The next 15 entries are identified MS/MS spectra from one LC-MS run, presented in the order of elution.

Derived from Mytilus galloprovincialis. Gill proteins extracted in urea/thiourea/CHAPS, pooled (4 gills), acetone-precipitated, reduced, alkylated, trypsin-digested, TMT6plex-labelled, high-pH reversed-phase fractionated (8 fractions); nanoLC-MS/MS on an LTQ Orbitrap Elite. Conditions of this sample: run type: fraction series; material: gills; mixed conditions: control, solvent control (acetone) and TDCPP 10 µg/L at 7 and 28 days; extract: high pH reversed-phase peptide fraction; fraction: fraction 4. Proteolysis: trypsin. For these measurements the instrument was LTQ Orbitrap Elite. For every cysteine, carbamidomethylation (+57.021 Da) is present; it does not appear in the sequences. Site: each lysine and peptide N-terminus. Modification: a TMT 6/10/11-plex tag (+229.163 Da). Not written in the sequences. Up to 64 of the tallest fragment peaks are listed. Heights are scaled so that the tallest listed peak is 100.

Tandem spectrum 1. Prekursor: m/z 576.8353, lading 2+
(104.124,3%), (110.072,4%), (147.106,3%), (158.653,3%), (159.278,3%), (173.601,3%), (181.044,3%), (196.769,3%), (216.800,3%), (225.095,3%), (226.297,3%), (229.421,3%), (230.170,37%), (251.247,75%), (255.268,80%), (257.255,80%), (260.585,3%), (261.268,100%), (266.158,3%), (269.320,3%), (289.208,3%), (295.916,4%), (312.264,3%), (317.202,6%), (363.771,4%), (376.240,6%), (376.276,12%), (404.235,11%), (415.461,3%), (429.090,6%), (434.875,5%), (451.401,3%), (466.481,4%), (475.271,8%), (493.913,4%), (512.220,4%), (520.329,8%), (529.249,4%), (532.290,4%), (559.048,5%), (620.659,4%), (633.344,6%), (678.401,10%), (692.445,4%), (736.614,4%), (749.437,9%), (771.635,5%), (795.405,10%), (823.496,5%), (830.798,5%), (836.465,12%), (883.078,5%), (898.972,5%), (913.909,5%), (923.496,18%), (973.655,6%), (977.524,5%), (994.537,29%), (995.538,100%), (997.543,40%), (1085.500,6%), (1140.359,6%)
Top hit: SSAGTGSK, probability 0.90
Error: +0.7 ppm
Intensity explained: 16%
Cleavages seen: 6 of 7
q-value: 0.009
Identified fragments: whole tag = 230.170 | a1 = 289.208 | b1 = 317.202 | a2 = 376.240 | y1 = 376.276 | b2 = 404.235 | b3 = 475.271 | y3 = 520.329 | b4 = 532.290 | b5 = 633.344 | y5 = 678.401 | y6 = 749.437 | y7 = 836.465

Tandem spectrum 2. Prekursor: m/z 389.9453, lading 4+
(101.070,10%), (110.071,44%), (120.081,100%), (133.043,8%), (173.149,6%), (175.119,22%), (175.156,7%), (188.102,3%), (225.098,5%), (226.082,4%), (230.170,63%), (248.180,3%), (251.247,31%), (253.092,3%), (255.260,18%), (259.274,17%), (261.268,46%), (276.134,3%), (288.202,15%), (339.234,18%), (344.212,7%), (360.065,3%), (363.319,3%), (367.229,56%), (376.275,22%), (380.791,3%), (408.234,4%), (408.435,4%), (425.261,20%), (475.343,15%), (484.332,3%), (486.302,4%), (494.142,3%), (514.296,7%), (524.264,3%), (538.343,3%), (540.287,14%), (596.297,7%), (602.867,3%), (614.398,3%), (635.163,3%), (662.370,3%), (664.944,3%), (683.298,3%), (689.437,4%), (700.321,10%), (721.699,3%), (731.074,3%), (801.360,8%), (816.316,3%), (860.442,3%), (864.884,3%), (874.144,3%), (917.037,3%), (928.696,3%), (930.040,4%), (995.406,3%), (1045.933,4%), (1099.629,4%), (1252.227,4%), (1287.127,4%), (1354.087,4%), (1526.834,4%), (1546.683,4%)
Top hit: HFQNTCDHLR, probability 0.99
Error: +0.3 ppm
Intensity explained: 59%
Cleavages seen: 8 of 9
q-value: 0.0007
Identified fragments: immonium Q = 101.070 | immonium H = 110.071 | immonium F = 120.081 | immonium C(cam) = 133.043 | y1 = 175.119 | internal DH-CO = 225.098 | whole tag = 230.170 | internal DH = 253.092 | internal FQ = 276.134 | y2 = 288.202 | a1 = 339.234 | b1 = 367.229 | y3-NH3 = 408.234 | y3 = 425.261 | a2 = 486.302 | b2 = 514.296 | y4 = 540.287 | y5-NH3 = 683.298 | y5 = 700.321 | y6 = 801.360

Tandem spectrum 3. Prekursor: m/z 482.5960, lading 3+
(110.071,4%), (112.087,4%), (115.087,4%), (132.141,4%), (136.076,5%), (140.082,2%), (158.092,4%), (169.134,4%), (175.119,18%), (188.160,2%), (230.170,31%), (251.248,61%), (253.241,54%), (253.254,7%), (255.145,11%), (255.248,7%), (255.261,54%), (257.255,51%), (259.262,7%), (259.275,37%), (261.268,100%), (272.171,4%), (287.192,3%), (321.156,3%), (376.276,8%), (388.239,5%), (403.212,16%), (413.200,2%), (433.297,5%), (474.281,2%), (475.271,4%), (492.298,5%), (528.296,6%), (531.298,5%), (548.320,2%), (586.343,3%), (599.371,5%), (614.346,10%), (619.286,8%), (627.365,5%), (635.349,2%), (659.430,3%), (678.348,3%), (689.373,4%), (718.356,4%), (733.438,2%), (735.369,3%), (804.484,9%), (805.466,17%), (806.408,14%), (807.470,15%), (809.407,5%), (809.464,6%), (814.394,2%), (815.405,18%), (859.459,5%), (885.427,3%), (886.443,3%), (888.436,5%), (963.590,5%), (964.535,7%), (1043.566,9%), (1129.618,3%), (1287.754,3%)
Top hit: GTSRPVTDMPR, probability 0.99
Error: +0.2 ppm
Intensity explained: 21%
Cleavages seen: 9 of 10
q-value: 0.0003
Identified fragments: immonium R-NH3 = 112.087 | y1-NH3 = 158.092 | y1 = 175.119 | whole tag = 230.170 | y2-NH3 = 255.145 | y2 = 272.171 | b1 = 287.192 | b2 = 388.239 | y3 = 403.212 | b3 = 475.271 | b4-NH3 = 614.346 | y5 = 619.286 | y6 = 718.356 | y7 = 815.405 | b8 = 1043.566

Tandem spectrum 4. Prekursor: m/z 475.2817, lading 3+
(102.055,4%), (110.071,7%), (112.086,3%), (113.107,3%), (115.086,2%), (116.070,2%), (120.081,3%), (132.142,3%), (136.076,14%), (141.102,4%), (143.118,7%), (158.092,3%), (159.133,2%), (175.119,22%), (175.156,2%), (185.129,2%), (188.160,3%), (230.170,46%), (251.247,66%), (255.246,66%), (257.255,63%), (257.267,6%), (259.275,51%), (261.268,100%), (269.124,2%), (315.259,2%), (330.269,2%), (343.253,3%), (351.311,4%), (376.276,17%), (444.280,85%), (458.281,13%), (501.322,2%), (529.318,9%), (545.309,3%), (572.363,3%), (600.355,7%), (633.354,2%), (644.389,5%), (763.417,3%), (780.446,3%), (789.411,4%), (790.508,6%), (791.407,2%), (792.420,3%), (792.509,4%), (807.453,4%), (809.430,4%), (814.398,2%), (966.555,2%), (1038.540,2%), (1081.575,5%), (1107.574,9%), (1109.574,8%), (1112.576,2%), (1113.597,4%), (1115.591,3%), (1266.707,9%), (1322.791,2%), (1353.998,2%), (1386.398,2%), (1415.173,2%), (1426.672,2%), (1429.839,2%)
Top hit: LDAAYKER, probability 0.90
Error: -0.3 ppm
Intensity explained: 20%
Cleavages seen: 6 of 7
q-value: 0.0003
Identified fragments: immonium E = 102.055 | immonium R-NH3 = 112.086 | immonium Y = 136.076 | y1-NH3 = 158.092 | y1 = 175.119 | whole tag = 230.170 | a1 = 315.259 | b1 = 343.253 | b2 = 458.281 | a3 = 501.322 | b3 = 529.318 | a4 = 572.363 | b4 = 600.355 | y3-NH3 = 644.389 | b5 = 763.417 | y4-NH3 = 807.453 | y6 = 966.555 | y7 = 1081.575

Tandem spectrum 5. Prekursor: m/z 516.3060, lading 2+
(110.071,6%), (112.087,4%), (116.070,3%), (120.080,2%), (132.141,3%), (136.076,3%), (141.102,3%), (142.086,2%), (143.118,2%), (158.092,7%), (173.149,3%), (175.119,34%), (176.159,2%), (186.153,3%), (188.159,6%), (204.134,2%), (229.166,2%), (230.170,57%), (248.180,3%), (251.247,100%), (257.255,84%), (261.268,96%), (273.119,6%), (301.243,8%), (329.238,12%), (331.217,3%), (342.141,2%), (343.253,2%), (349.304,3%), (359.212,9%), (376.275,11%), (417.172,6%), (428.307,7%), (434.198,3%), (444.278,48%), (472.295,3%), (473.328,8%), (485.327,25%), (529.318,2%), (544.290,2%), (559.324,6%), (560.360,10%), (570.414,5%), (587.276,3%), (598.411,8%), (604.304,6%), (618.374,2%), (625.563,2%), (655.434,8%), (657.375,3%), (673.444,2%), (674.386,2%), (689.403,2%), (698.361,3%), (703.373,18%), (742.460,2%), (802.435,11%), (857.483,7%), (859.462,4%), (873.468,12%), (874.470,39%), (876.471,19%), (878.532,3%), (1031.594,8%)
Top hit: VVGIGSDR, probability 0.99
Error: +0.0 ppm
Intensity explained: 29%
Cleavages seen: 7 of 7
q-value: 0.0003
Identified fragments: immonium R-NH3 = 112.087 | y1-NH3 = 158.092 | y1 = 175.119 | whole tag = 230.170 | y2-NH3 = 273.119 | a1 = 301.243 | b1 = 329.238 | y4-NH3 = 417.172 | b2 = 428.307 | y4 = 434.198 | b3 = 485.327 | a4 = 570.414 | y6-NH3 = 587.276 | b4 = 598.411 | y6 = 604.304 | b5 = 655.434 | y7 = 703.373 | b6 = 742.460 | b7 = 857.483

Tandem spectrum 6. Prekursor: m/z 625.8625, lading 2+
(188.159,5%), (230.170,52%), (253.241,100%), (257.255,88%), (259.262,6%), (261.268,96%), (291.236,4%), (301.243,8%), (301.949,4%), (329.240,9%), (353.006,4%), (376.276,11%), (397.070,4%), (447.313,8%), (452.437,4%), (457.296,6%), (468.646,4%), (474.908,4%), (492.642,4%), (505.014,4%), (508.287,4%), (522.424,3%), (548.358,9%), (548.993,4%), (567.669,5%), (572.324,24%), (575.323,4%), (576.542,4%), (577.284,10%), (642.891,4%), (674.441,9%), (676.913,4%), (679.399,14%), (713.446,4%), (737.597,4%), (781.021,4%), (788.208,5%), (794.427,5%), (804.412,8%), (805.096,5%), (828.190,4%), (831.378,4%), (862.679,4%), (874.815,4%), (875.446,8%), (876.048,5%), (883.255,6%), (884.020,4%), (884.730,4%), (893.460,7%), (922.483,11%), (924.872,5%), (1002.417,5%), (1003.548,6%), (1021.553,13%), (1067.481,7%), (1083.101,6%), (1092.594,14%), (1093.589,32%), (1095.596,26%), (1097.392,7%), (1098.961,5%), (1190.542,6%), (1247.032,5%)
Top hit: VQDMTAK, probability 0.99
Error: -0.1 ppm
Intensity explained: 23%
Cleavages seen: 6 of 6
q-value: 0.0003
Identified fragments: whole tag = 230.170 | a1 = 301.243 | b1 = 329.240 | y1 = 376.276 | y2 = 447.313 | b2 = 457.296 | y3 = 548.358 | b3 = 572.324 | y4 = 679.399 | y5 = 794.427 | b5 = 804.412 | b6 = 875.446 | y6 = 922.483

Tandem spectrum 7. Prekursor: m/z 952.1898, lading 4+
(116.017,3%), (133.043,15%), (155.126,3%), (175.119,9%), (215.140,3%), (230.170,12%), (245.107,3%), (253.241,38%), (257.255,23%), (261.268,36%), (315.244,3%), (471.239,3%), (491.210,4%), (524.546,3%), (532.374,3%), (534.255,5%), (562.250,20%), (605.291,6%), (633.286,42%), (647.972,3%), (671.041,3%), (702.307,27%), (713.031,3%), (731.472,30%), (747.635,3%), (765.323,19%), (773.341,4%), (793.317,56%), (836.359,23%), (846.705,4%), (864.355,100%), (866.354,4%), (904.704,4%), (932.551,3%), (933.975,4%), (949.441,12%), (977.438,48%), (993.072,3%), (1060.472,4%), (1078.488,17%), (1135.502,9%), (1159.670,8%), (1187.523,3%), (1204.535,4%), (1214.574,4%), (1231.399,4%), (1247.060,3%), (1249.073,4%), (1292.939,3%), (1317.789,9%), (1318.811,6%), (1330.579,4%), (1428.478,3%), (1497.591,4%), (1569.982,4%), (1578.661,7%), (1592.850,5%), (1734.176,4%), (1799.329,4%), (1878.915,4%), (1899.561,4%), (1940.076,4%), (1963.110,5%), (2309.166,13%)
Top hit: DGCACALTGSCDGGAGSLCNCDKNDAQKR, probability 0.99
Error: -0.4 ppm
Intensity explained: 65%
Cleavages seen: 14 of 28
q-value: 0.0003
Identified fragments: immonium C(cam) = 133.043 | y1 = 175.119 | internal LT = 215.140 | whole tag = 230.170 | y2 = 532.374 | a3 = 534.255 | b3 = 562.250 | a4 = 605.291 | b4 = 633.286 | y4 = 731.472 | a5 = 765.323 | b5 = 793.317 | a6 = 836.359 | b6 = 864.355 | y11++ = 933.975 | a7 = 949.441 | b7 = 977.438 | b8-H2O = 1060.472 | b8 = 1078.488 | b9 = 1135.502 | b10-H2O = 1204.535 | y7 = 1317.789 | b12 = 1497.591 | y9 = 1592.850 | y17 = 2309.166

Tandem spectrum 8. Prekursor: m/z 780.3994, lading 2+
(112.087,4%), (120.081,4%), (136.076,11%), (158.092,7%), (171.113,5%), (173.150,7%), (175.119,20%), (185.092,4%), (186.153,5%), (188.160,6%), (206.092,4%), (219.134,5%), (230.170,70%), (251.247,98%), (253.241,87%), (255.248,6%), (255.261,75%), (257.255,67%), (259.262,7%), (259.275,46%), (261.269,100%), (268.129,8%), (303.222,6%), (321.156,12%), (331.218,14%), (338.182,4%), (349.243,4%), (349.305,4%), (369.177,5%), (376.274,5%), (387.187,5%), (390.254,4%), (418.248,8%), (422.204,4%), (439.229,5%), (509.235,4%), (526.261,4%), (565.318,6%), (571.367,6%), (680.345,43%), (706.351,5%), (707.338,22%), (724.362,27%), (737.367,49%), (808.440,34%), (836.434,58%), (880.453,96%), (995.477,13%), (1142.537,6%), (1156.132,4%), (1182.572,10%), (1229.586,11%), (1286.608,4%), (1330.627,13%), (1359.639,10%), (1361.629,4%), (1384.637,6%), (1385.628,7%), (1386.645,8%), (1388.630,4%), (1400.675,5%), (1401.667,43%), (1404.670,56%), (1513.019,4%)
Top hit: TSFDGVPTSTYR, probability 0.99
Error: +0.8 ppm
Intensity explained: 44%
Cleavages seen: 10 of 11
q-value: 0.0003
Identified fragments: immonium R-NH3 = 112.087 | immonium F = 120.081 | immonium Y = 136.076 | y1-NH3 = 158.092 | y1 = 175.119 | whole tag = 230.170 | a1 = 303.222 | y2-NH3 = 321.156 | b1 = 331.218 | y2 = 338.182 | internal DGVP = 369.177 | internal PTST = 387.187 | a2 = 390.254 | b2 = 418.248 | y3-NH3 = 422.204 | y3 = 439.229 | y4-NH3 = 509.235 | y4 = 526.261 | b3 = 565.318 | b4 = 680.345 | y6-H2O = 706.351 | y6-NH3 = 707.338 | y6 = 724.362 | b5 = 737.367 | a6 = 808.440 | b6 = 836.434 | y8 = 880.453 | y9 = 995.477 | y10 = 1142.537 | y11 = 1229.586

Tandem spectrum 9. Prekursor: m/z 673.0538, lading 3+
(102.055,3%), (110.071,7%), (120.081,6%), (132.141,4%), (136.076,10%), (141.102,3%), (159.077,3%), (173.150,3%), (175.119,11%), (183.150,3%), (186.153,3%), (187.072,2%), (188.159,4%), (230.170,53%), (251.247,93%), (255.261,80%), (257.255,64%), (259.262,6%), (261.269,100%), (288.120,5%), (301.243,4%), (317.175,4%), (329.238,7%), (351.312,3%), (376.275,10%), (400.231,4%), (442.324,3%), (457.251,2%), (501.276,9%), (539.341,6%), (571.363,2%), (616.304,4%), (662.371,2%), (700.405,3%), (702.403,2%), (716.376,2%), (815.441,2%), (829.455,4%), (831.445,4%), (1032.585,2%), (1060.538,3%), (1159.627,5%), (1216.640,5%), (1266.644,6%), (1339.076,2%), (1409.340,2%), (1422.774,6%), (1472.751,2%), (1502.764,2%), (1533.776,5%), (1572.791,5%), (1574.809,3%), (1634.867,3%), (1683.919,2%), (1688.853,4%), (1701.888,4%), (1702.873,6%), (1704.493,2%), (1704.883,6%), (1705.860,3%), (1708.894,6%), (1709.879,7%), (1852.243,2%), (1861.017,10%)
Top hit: VLEEEKEYYK, probability 0.90
Error: +0.4 ppm
Intensity explained: 17%
Cleavages seen: 9 of 9
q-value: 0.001
Identified fragments: immonium E = 102.055 | immonium Y = 136.076 | whole tag = 230.170 | a1 = 301.243 | b1 = 329.238 | y1 = 376.275 | b2 = 442.324 | y2 = 539.341 | b3 = 571.363 | b4 = 700.405 | y3 = 702.403 | b5 = 829.455 | y4 = 831.445

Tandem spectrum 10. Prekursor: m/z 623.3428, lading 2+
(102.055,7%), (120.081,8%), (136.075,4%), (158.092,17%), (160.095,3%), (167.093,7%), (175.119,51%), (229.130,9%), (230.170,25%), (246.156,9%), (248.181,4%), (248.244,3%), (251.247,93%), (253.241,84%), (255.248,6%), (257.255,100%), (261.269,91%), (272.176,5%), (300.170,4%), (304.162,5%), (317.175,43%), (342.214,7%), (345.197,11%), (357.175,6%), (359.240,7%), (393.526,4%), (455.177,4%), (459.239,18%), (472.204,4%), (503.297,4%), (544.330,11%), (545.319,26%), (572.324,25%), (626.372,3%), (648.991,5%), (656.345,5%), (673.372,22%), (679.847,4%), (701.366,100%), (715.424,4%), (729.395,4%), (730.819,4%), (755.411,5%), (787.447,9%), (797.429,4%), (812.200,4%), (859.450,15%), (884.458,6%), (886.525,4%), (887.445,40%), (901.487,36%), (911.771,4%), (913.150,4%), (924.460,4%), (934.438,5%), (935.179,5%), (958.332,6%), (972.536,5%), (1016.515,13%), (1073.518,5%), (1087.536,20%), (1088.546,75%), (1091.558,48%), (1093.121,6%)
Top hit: DNLEWLAR, probability 0.99
Error: -0.5 ppm
Intensity explained: 39%
Cleavages seen: 7 of 7
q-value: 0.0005
Identified fragments: immonium E = 102.055 | y1-NH3 = 158.092 | y1 = 175.119 | y2-NH3 = 229.130 | whole tag = 230.170 | y2 = 246.156 | y3-NH3 = 342.214 | b1 = 345.197 | internal NLE = 357.175 | y3 = 359.240 | b2 = 459.239 | a3 = 544.330 | y4 = 545.319 | b3 = 572.324 | y5-H2O = 656.345 | a4 = 673.372 | b4 = 701.366 | y6 = 787.447 | a5 = 859.450 | y7-NH3 = 884.458 | b5 = 887.445 | y7 = 901.487

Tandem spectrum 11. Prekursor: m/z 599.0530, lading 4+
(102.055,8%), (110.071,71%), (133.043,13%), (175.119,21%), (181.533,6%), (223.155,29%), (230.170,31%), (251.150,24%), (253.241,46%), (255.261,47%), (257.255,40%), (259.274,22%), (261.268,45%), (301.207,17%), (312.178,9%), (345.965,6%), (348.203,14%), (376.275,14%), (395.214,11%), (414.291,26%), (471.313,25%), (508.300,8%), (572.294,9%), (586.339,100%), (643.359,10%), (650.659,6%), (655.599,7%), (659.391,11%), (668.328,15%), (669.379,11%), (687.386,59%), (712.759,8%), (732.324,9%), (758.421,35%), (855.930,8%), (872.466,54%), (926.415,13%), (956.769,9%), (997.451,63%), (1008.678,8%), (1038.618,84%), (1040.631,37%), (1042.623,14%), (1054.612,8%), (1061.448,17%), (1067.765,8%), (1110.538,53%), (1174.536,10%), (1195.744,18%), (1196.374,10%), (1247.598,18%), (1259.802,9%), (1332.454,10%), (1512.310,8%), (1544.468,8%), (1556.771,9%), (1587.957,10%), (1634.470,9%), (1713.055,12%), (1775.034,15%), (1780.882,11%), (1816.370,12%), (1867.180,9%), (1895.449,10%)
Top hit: ALGDTANPLHIAEECLM[Oxidation]HR, probability 0.99
Error: -0.1 ppm
Intensity explained: 53%
Cleavages seen: 13 of 18
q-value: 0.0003
Identified fragments: immonium E = 102.055 | immonium H = 110.071 | immonium C(cam) = 133.043 | y1 = 175.119 | whole tag = 230.170 | b1 = 301.207 | y2 = 312.178 | internal PLH = 348.203 | y3-CH4SO = 395.214 | b2 = 414.291 | b3 = 471.313 | y4-CH4SO = 508.300 | y4 = 572.294 | b4 = 586.339 | a5 = 659.391 | y5-CH4SO = 668.328 | b5-H2O = 669.379 | b5 = 687.386 | y5 = 732.324 | b6 = 758.421 | b7 = 872.466 | y7-CH4SO = 926.415 | y8-CH4SO = 997.451 | y8 = 1061.448 | y9-CH4SO = 1110.538 | y9 = 1174.536 | y10-CH4SO = 1247.598

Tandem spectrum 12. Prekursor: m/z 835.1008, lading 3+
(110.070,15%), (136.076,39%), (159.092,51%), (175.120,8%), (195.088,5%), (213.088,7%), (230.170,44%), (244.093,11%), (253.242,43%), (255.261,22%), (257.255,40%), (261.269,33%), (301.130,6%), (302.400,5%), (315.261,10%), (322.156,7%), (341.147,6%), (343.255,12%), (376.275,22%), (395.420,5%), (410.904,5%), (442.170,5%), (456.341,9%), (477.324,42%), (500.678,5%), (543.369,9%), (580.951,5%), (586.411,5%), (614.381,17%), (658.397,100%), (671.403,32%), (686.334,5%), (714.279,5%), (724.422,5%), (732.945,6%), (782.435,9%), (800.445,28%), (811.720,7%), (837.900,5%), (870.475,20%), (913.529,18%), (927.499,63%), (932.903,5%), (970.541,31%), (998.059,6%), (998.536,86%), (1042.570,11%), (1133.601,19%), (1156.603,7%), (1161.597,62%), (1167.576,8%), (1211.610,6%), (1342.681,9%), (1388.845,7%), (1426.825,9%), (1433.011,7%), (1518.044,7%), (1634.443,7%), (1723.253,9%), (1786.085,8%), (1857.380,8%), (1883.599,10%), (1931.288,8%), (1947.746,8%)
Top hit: IISDPDGAYWNELEGHTK, probability 0.99
Error: +0.4 ppm
Intensity explained: 70%
Cleavages seen: 15 of 17
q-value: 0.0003
Identified fragments: immonium H = 110.070 | immonium Y = 136.076 | immonium W = 159.092 | internal GH = 195.088 | internal DP = 213.088 | whole tag = 230.170 | internal NE = 244.093 | internal WN = 301.130 | a1 = 315.261 | internal PDGA = 341.147 | b1 = 343.255 | y1 = 376.275 | b2 = 456.341 | y2 = 477.324 | b3 = 543.369 | y3 = 614.381 | b4 = 658.397 | y4 = 671.403 | y5-H2O = 782.435 | y5 = 800.445 | b6 = 870.475 | y6 = 913.529 | b7 = 927.499 | a8 = 970.541 | b8 = 998.536 | y7 = 1042.570 | a9 = 1133.601 | b9 = 1161.597 | y9 = 1342.681

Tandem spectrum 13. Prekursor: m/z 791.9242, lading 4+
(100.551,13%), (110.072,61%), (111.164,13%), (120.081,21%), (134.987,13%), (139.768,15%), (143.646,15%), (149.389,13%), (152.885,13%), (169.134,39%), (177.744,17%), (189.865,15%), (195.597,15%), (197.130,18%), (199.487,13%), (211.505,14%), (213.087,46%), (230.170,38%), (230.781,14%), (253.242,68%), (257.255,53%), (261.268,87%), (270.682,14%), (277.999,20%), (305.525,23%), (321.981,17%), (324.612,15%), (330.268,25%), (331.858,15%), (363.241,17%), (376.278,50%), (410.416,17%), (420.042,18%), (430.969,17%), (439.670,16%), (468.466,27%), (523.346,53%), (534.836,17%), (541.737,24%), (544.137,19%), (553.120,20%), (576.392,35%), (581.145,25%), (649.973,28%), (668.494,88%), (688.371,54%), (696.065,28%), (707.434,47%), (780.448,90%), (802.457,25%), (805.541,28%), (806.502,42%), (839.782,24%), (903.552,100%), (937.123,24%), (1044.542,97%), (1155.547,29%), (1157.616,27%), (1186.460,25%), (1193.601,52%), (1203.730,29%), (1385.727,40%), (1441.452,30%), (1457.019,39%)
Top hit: LVILHEEAEDGNAMPDLGQPVMTVK, probability 0.90
Error: +0.4 ppm
Intensity explained: 24%
Cleavages seen: 7 of 24
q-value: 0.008
Identified fragments: immonium H = 110.072 | whole tag = 230.170 | y1 = 376.278 | y3 = 576.392 | b4 = 668.494 | y4 = 707.434 | b5 = 805.541 | y5 = 806.502 | y6 = 903.552

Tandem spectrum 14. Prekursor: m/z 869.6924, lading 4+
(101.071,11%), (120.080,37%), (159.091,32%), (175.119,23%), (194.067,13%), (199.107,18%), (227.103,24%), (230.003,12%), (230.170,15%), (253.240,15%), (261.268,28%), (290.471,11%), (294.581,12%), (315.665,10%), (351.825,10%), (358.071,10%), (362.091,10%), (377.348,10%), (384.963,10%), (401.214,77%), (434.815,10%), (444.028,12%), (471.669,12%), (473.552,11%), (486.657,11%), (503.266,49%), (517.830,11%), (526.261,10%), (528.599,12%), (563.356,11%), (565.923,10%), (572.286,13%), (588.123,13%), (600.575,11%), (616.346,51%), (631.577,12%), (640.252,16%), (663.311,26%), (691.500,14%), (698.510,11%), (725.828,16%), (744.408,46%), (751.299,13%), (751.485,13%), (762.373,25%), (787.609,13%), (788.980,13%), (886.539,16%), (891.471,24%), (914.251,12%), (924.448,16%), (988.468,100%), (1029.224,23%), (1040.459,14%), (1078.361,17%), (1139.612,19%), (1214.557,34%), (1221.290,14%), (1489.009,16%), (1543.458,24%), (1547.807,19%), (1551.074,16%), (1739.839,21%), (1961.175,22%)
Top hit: GTDIQFPVGAIHRDPELWPEPEVFDPER, probability 0.90
Error: -0.2 ppm
Intensity explained: 49%
Cleavages seen: 11 of 27
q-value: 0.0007
Identified fragments: immonium Q = 101.071 | immonium F = 120.080 | immonium W = 159.091 | y1 = 175.119 | internal PE-CO = 199.107 | internal PE = 227.103 | whole tag = 230.170 | y3 = 401.214 | b3 = 503.266 | b4 = 616.346 | y5 = 663.311 | b5 = 744.408 | y6 = 762.373 | b6 = 891.471 | y8 = 988.468 | y10 = 1214.557 | y14 = 1739.839

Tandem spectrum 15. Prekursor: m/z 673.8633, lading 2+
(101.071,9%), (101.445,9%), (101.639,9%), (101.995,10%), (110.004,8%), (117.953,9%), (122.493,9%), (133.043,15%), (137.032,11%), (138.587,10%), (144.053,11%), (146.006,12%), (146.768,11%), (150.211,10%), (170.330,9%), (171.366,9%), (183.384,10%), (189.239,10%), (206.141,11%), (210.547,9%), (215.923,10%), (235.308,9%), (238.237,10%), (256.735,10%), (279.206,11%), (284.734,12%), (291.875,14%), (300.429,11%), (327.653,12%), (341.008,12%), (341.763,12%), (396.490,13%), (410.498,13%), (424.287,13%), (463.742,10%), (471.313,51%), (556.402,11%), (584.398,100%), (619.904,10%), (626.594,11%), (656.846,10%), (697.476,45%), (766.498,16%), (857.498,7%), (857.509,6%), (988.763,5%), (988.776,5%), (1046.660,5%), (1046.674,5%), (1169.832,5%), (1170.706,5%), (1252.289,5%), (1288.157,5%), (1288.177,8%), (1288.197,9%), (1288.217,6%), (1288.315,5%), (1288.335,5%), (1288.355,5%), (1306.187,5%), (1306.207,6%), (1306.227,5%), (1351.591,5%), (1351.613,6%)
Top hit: GLALLCQLDD, probability 0.85
Error: +0.4 ppm
Intensity explained: 32%
Cleavages seen: 4 of 9
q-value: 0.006
Identified fragments: immonium Q = 101.071 | immonium C(cam) = 133.043 | b3 = 471.313 | a4 = 556.402 | b4 = 584.398 | b5 = 697.476 | b6 = 857.509